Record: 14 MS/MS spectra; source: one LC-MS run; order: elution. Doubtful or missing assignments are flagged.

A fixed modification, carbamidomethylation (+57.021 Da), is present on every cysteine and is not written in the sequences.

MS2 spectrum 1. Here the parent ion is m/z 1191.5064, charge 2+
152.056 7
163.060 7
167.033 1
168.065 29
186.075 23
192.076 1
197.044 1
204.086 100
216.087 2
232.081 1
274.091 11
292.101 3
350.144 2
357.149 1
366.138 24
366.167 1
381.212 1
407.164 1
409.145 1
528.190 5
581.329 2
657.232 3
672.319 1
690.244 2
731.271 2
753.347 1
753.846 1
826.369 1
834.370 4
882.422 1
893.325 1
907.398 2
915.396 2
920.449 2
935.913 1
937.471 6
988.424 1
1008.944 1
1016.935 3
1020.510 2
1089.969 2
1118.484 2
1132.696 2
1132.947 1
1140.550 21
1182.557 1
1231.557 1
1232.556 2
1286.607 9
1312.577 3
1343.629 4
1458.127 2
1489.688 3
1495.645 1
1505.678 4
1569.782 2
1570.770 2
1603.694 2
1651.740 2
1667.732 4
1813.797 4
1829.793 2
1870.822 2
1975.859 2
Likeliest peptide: NNQSLFSK plus an N-glycan near 1445 Da; its composition is open
Reliability: highly likely
Fragment matches:
168.065	HexNAc-2H2O
186.075	HexNAc-H2O
204.086	HexNAc
357.149	b3
366.138	HexHexNAc
381.212	y3
528.190	Hex2HexNAc
581.329	y5
672.319	Y2(2+)
753.347	Y3(2+)
753.846	Y3(2+) iso1
834.370	Y4(2+)
915.396	Y5(2+)
937.471	Y0
1140.550	Y1
1286.607	Y1+Fuc
1343.629	Y2
1489.688	Y2+Fuc
1505.678	Y3
1667.732	Y4
1829.793	Y5

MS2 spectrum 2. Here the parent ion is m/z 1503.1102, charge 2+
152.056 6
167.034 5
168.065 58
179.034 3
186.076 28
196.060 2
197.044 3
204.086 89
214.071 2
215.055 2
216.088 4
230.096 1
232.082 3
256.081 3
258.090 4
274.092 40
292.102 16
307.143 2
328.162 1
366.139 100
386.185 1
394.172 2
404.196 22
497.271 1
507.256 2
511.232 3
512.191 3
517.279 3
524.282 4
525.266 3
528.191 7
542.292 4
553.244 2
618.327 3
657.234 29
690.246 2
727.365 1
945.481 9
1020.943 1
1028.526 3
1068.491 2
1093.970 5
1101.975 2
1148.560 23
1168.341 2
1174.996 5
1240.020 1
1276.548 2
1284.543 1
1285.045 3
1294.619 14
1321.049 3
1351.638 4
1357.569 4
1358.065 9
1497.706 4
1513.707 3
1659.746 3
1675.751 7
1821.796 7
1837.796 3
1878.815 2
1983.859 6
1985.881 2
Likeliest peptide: GGN(HexNAc4Hex5Fuc1NeuAc1)VTLPCK
Reliability: highly likely
Error: -1.3 ppm
Fragment matches:
168.065	HexNAc-2H2O
186.076	HexNAc-H2O
204.086	HexNAc
230.096	int PC-28
258.090	int PC
274.092	NeuAc-H2O
292.102	NeuAc
307.143	y2
328.162	b4
366.139	HexHexNAc
386.185	y3-18
404.196	y3
512.191	HexHexNAcFuc
517.279	y4
524.282	b6-18
525.266	b6-17
528.191	Hex2HexNAc
542.292	b6
618.327	y5
657.234	HexHexNAcNeuAc
945.481	Y0
1148.560	Y1
1294.619	Y1+Fuc
1351.638	Y2
1497.706	Y2+Fuc
1675.751	Y4
1837.796	Y5

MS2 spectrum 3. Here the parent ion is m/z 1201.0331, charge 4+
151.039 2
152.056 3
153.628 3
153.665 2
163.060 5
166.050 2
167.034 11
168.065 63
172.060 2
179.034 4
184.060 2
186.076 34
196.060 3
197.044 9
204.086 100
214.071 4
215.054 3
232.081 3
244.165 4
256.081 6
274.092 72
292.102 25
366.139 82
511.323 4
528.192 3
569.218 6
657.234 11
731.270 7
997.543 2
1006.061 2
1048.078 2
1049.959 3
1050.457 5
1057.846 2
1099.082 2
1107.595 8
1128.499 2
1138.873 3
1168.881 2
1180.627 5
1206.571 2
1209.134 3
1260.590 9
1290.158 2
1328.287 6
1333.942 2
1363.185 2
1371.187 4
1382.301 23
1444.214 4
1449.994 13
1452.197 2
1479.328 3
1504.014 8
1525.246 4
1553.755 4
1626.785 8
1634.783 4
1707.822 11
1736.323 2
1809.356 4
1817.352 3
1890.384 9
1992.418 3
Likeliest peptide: no confident match

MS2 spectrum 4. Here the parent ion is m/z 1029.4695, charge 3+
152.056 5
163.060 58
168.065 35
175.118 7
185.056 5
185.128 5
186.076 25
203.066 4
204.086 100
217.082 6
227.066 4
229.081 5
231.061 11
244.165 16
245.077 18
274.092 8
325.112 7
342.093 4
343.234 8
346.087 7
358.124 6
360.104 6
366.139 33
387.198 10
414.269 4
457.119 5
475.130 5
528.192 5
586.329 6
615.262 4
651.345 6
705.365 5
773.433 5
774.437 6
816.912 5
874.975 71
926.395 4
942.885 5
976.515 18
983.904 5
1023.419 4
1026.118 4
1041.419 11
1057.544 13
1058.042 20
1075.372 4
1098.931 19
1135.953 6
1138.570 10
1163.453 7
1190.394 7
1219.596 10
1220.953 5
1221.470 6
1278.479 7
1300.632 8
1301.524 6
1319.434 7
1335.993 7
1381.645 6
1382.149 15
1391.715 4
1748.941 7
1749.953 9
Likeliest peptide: KNLTLMATTSQLPK, glycosylated (about 1541 Da of glycan, composition uncertain)
Reliability: highly likely
Fragment matches:
168.065	HexNAc-2H2O
186.076	HexNAc-H2O
204.086	HexNAc
244.165	y2
366.139	HexHexNAc
528.192	Hex2HexNAc
651.345	Y2(3+)
705.365	Y3(3+)
773.433	Y0(2+)
774.437	y7
874.975	Y1(2+)
976.515	y9
1057.544	Y3(2+)
1058.042	Y3(2+) iso1
1138.570	Y4(2+)
1219.596	Y5(2+)
1748.941	Y1
1749.953	Y1 iso1

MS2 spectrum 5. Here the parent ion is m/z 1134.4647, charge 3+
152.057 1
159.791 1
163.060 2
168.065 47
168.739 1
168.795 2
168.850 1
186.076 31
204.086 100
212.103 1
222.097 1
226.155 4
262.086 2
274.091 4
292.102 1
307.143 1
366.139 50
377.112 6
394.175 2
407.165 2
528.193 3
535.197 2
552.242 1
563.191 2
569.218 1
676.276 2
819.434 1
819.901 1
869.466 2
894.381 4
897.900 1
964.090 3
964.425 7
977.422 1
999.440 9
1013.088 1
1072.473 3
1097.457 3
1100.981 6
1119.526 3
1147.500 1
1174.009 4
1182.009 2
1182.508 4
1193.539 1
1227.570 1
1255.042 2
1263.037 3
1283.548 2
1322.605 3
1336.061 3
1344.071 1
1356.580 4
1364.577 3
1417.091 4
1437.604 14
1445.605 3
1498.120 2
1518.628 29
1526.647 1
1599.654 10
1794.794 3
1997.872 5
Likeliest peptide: TCDWLPKPNMSASCK plus an N-glycan near 1607 Da; its composition is open
Reliability: highly likely
Fragment matches:
168.065	HexNAc-2H2O
186.076	HexNAc-H2O
204.086	HexNAc
212.103	int PN
226.155	int PK
262.086	b2
307.143	y2
366.139	HexHexNAc
377.112	b3
394.175	y3
528.193	Hex2HexNAc
535.197	a4
552.242	y5
563.191	b4
676.276	b5
894.381	y8
897.900	Y0(2+)
999.440	Y1(2+)
1072.473	Y1+Fuc(2+)
1100.981	Y2(2+)
1119.526	y10
1174.009	Y2+Fuc(2+)
1182.009	Y3(2+)
1182.508	Y3(2+) iso1
1263.037	Y4(2+)
1344.071	Y5(2+)
1794.794	Y0
1997.872	Y1

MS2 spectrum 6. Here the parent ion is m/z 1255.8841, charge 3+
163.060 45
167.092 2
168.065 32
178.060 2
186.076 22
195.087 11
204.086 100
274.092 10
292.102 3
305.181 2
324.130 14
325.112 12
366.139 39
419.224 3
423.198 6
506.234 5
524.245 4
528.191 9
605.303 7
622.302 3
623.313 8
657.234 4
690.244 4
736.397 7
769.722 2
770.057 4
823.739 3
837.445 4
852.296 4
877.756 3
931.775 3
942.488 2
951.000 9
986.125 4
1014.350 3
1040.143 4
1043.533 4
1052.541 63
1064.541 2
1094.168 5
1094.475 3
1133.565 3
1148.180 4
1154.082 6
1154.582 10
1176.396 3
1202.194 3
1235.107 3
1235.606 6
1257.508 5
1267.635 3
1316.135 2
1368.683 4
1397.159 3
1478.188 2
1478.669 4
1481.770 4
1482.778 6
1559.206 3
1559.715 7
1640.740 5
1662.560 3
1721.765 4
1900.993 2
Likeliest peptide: GHEVTVLTSSASTLVNASK, glycosylated (about 1865 Da of glycan, composition uncertain)
Reliability: highly likely
Fragment matches:
167.092	a2
168.065	HexNAc-2H2O
186.076	HexNAc-H2O
195.087	b2
204.086	HexNAc
305.181	y3
324.130	b3
366.139	HexHexNAc
419.224	y4
423.198	b4
506.234	b5-18
524.245	b5
528.191	Hex2HexNAc
605.303	b6-18
623.313	b6
736.397	b7
769.722	Y2(3+)
770.057	Y2(3+) iso1
823.739	Y3(3+)
837.445	b8
877.756	Y4(3+)
931.775	Y5(3+)
951.000	Y0(2+)
1052.541	Y1(2+)
1154.082	Y2(2+)
1154.582	Y2(2+) iso1
1235.107	Y3(2+)
1235.606	Y3(2+) iso1
1316.135	Y4(2+)
1397.159	Y5(2+)
1482.778	b15
1900.993	Y0

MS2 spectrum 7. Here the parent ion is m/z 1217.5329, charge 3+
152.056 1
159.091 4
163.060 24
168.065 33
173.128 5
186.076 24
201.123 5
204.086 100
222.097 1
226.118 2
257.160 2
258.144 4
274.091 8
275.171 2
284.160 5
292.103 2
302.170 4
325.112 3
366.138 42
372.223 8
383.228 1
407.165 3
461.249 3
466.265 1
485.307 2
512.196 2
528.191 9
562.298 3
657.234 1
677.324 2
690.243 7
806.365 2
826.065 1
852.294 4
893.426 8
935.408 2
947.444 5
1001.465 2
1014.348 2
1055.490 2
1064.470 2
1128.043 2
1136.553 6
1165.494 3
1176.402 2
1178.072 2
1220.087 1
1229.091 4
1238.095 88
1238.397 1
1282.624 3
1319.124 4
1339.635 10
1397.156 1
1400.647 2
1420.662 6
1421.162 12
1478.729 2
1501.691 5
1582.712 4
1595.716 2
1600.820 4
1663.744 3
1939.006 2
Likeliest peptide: SITVTLGAHNITEEEDTWQK plus an N-glycan near 1378 Da; its composition is open
Reliability: highly likely
Fragment matches:
159.091	imm W
168.065	HexNAc-2H2O
173.128	a2
186.076	HexNAc-H2O
201.123	b2
204.086	HexNAc
257.160	y2-18
258.144	y2-17
275.171	y2
284.160	b3-18
302.170	b3
366.138	HexHexNAc
383.228	b4-18
461.249	y3
528.191	Hex2HexNAc
562.298	y4
677.324	y5
806.365	y6
893.426	Y2(3+)
935.408	y7
947.444	Y3(3+)
1001.465	Y4(3+)
1136.553	Y0(2+)
1165.494	y9
1238.095	Y1(2+)
1339.635	Y2(2+)
1420.662	Y3(2+)
1421.162	Y3(2+) iso1
1501.691	Y4(2+)
1582.712	y13-18

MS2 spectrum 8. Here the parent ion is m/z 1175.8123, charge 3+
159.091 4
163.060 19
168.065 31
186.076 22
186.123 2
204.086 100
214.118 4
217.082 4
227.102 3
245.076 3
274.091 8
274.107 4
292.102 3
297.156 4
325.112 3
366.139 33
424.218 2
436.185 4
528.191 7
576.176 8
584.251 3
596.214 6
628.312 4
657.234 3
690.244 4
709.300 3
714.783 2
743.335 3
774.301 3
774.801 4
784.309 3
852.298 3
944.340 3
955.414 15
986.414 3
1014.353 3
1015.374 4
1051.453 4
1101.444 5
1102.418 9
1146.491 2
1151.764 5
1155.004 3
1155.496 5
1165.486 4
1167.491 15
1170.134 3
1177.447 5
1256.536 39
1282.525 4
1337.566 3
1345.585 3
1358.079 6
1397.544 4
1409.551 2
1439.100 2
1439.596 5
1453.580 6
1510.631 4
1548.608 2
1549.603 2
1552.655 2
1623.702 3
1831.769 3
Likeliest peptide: NVTYGTYLDDPDPDDGFNYK with an N-glycan of about 1216 Da, composition not settled
Reliability: highly likely
Fragment matches:
168.065	HexNAc-2H2O
186.076	HexNAc-H2O
186.123	a2
204.086	HexNAc
214.118	b2
297.156	b3-18
366.139	HexHexNAc
424.218	y3
528.191	Hex2HexNAc
584.251	y10(2+)
628.312	y5
743.335	y6
955.414	y8
1155.004	Y0(2+)
1167.491	y10
1256.536	Y1(2+)
1282.525	y11
1358.079	Y2(2+)
1397.544	y12
1439.100	Y3(2+)
1439.596	Y3(2+) iso1
1510.631	y13
1831.769	y16

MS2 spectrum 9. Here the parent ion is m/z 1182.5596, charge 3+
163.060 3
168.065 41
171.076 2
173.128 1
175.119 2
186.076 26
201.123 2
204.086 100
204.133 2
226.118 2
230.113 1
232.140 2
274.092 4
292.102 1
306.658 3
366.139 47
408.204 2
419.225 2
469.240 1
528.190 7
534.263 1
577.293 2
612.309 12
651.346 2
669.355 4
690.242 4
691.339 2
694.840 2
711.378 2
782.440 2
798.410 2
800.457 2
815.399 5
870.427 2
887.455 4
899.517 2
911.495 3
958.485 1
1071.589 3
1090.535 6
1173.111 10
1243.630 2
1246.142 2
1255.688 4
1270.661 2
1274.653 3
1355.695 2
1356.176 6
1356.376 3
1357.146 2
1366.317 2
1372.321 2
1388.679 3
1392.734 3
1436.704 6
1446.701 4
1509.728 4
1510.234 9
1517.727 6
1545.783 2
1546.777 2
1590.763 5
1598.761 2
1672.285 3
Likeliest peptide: SLTQGSLIVGDLAPVNGTSQGK, glycosylated (about 1404 Da of glycan, composition uncertain)
Reliability: highly likely
Fragment matches:
168.065	HexNAc-2H2O
173.128	a2
186.076	HexNAc-H2O
201.123	b2
204.086	HexNAc
204.133	y2
230.113	int TQ
366.139	HexHexNAc
419.225	y4
469.240	b5-18
528.190	Hex2HexNAc
577.293	y6
669.355	b7-18
691.339	y7
782.440	b8-18
800.457	b8
870.427	y9-17
887.455	y9
899.517	b9
958.485	y10
1173.111	Y1(2+)
1243.630	y13
1246.142	Y1+Fuc(2+)
1255.688	b13
1274.653	Y2(2+)
1355.695	Y3(2+)
1436.704	Y4(2+)
1517.727	Y5(2+)

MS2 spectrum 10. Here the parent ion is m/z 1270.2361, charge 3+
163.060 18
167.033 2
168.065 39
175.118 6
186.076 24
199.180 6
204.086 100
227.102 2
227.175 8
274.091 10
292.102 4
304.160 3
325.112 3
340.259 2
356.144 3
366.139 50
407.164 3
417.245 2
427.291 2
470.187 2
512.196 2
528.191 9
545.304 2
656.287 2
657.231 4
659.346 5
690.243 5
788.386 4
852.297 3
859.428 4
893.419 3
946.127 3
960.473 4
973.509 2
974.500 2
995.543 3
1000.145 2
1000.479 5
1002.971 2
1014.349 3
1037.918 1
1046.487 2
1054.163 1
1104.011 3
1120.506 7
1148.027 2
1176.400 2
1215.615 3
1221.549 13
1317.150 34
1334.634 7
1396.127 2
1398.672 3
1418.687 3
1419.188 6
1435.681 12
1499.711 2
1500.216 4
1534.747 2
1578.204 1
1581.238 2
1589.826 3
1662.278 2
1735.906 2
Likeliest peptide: IIISPEENVTLTCTAENQLER carrying about 1378 Da of N-glycan of unsettled composition
Reliability: highly likely
Fragment matches:
168.065	HexNAc-2H2O
175.118	y1
186.076	HexNAc-H2O
199.180	a2
204.086	HexNAc
227.102	int PE
227.175	b2
304.160	y2
340.259	b3
356.144	int PEE
366.139	HexHexNAc
417.245	y3
427.291	b4
470.187	int PEEN
528.191	Hex2HexNAc
545.304	y4
659.346	y5
788.386	y6
859.428	y7
946.127	Y2(3+)
960.473	y8
995.543	b9
1000.145	Y3(3+)
1000.479	Y3(3+) iso1
1054.163	Y4(3+)
1120.506	y9
1215.615	Y0(2+)
1221.549	y10
1317.150	Y1(2+)
1334.634	y11
1418.687	Y2(2+)
1419.188	Y2(2+) iso1
1435.681	y12
1499.711	Y3(2+)
1500.216	Y3(2+) iso1
1534.747	y13

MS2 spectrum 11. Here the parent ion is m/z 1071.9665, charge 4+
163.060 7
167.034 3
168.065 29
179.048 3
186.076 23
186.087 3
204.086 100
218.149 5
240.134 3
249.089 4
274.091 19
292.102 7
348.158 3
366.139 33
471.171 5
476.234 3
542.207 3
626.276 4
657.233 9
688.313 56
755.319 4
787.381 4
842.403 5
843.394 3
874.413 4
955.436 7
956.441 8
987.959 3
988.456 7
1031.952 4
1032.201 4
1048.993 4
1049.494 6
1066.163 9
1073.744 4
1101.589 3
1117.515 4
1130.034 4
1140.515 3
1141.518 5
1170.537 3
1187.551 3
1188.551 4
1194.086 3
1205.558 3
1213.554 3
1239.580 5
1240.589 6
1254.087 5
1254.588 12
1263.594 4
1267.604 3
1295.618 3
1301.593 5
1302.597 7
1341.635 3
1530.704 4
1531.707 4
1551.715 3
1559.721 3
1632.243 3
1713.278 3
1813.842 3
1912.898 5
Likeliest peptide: unknown

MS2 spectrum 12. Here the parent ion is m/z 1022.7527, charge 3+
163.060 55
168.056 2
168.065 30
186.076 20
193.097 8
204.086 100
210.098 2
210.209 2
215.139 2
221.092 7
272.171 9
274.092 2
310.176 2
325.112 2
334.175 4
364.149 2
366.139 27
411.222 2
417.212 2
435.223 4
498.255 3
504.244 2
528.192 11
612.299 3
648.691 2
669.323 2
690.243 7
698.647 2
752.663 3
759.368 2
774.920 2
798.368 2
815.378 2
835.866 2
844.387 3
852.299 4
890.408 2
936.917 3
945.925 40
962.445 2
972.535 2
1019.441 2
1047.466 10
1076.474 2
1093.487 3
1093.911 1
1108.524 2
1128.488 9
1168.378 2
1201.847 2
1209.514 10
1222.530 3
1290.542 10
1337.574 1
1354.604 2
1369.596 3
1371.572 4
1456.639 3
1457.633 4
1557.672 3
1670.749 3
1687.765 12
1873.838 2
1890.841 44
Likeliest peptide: GYLTSFEMFNSTYK carrying about 1378 Da of N-glycan of unsettled composition
Reliability: highly likely
Fragment matches:
168.065	HexNAc-2H2O
186.076	HexNAc-H2O
193.097	a2
204.086	HexNAc
215.139	int LT
221.092	b2
310.176	y2
334.175	b3
364.149	int SFE
366.139	HexHexNAc
411.222	y3
417.212	b4-18
435.223	b4
498.255	y4
504.244	b5-18
528.192	Hex2HexNAc
612.299	y5
669.323	b6
698.647	Y2(3+)
752.663	Y3(3+)
759.368	y6
798.368	b7
844.387	Y0(2+)
890.408	y7
945.925	Y1(2+)
1019.441	y8
1047.466	Y2(2+)
1076.474	b9
1128.488	Y3(2+)
1209.514	Y4(2+)
1290.542	Y5(2+)
1337.574	y11-17
1354.604	y11
1687.765	Y0
1890.841	Y1

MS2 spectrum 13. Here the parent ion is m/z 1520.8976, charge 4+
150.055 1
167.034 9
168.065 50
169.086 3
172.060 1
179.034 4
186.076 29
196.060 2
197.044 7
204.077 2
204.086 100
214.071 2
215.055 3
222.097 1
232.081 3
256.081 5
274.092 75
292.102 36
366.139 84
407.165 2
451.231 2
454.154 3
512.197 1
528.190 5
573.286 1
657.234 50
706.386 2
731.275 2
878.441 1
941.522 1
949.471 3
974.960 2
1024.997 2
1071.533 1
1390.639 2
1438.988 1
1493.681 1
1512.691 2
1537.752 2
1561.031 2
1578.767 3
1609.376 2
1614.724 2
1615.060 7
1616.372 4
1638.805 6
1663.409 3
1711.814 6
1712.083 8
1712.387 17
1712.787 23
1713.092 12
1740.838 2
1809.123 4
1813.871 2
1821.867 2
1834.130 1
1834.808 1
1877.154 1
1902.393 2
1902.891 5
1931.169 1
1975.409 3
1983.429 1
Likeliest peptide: unassigned

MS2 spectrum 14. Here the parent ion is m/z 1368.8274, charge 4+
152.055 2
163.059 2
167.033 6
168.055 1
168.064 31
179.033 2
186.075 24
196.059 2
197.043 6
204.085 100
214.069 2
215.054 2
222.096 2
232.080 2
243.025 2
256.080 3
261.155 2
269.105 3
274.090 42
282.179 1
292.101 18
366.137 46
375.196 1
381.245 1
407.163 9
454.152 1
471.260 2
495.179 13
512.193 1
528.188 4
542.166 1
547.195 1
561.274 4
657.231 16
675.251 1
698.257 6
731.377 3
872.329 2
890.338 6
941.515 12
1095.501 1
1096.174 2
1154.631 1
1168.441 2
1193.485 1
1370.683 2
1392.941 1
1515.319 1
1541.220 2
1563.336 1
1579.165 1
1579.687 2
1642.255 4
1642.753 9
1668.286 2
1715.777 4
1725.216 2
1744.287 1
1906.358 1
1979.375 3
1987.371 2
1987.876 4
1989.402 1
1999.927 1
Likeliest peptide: no peptide assigned

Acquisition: The proteins underwent trypsin digestion. The data were collected using HCD fragmentation.